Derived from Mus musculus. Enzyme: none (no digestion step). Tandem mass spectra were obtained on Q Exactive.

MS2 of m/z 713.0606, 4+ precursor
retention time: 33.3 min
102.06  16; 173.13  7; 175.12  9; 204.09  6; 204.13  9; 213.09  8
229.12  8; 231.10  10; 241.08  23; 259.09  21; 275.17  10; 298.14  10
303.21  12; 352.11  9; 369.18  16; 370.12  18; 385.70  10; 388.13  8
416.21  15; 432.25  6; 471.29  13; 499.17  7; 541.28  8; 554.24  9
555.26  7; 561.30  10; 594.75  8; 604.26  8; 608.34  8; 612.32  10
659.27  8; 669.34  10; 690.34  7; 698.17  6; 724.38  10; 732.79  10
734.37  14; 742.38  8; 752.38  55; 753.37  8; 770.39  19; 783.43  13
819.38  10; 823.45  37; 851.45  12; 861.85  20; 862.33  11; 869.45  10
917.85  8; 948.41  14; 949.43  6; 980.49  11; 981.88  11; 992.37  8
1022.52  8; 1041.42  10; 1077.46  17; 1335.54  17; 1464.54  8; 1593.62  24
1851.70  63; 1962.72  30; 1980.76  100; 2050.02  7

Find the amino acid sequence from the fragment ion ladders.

Since the precursor at m/z 713.0606 has charge 4+, its neutral mass is 2848.213 Da.

y series, C-terminal residue first, counted from water plus a proton (19.018):
y1 175.12: +156.10 = R
y2 303.21: +128.09 = K
y3 432.25: +129.04 = E
y4 561.30: +129.05 = E
y5 690.34: +129.04 = E
y6 819.38: +129.04 = E
y7 948.41: +129.03 = E
y8 1077.46: +129.05 = E
y10 1335.54: +258.08 = maybe E + E
y12 1593.62: +258.08 = maybe E + E
y14 1851.70: +258.08 = maybe E + E
Taking the last y ion from MH+ leaves 997.52 = unidentified residues

b series from the N-terminal end, starting value H+ (1.007):
b(n) 541.28: +540.27 = unidentified residues
b(n) 612.32: +71.04 = A
b(n) 669.34: +57.02 = G
b(n) 770.39: +101.05 = T
b(n) 869.45: +99.06 = V

The complement of y 1851.70 lies 129.08 from b 869.45: E

Partial sequence: {540.27}AGTVE{258.08}{258.08}{258.08}EEEEEEKR.

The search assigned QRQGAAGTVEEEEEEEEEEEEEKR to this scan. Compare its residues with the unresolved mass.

540.27 = QRQGA (calculated 540.277)
258.08 = EE (calculated 258.085)
258.08 = EE (calculated 258.085)
258.08 = EE (calculated 258.085)
The peptide's calculated mass is 2848.212 Da.

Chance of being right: 99%
Peak assignments: {"1980.76": "y15", "1851.70": "y14", "752.38": "b8-H2O", "1962.72": "y15-H2O", "1593.62": "y12", "241.08": "int EE-H2O", "259.09": "int EE", "861.85": "y13++", "770.39": "b8", "370.12": "int EEE-H2O", "1077.46": "y8", "1335.54": "y10", "102.06": "immonium E", "948.41": "y7", "851.45": "b9-H2O", "303.21": "y2", "981.88": "y15-H2O++", "980.49": "b10-H2O", "561.30": "y4", "669.34": "b7", "385.70": "b8++", "732.79": "y11++", "612.32": "b6", "869.45": "b9", "819.38": "y6", "231.10": "int EE-CO", "175.12": "y1", "753.37": "b8-NH3", "917.85": "y14-NH3++", "388.13": "int EEE", "541.28": "b5", "659.27": "y10-H2O++", "229.12": "int VE", "594.75": "y9-H2O++", "690.34": "y5", "555.26": "b11-H2O++", "432.25": "y3"}